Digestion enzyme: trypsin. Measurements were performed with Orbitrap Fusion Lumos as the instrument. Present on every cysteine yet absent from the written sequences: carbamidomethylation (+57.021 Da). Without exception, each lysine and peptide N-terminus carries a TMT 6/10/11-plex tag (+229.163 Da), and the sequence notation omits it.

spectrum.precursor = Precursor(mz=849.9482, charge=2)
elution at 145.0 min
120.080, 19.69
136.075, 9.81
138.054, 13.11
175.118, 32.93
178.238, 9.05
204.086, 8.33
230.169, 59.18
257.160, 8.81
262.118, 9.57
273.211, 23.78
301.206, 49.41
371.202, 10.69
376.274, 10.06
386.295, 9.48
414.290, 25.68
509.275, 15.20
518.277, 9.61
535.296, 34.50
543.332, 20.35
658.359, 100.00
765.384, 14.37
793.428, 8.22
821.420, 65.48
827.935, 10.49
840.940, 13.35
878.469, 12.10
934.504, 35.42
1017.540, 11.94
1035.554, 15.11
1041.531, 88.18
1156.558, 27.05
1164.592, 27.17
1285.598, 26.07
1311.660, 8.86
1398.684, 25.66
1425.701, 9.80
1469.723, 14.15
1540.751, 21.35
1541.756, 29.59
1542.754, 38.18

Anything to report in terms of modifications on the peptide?
Nope.

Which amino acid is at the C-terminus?
Arginine, R.

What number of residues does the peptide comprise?
It contains 12 residues.

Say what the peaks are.
175.118 -> y1 | 535.296 -> y4 | 765.384 -> y6 | 878.469 -> y7 | 1041.531 -> y8 | 1156.558 -> y9 | 1285.598 -> y10 | 1398.684 -> y11 | 301.206 -> b1 | 414.290 -> b2 | 543.332 -> b3 | 658.359 -> b4 | 821.420 -> b5 | 934.504 -> b6 | 1035.554 -> b7 | 1164.592 -> b8 | 1311.660 -> b9 | 1425.701 -> b10 | 257.160 -> y2-NH3 | 371.202 -> y3-NH3 | 1017.540 -> b7-H2O | 273.211 -> a1 | 386.295 -> a2 | 793.428 -> a5 | 840.940 -> precursor-H2O++ | 262.118 -> int(FN) | 120.080 -> imm. F | 136.075 -> imm. Y | 230.169 -> intact tag

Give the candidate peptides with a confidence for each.
ALEDYITEFNVR (prob. 99%)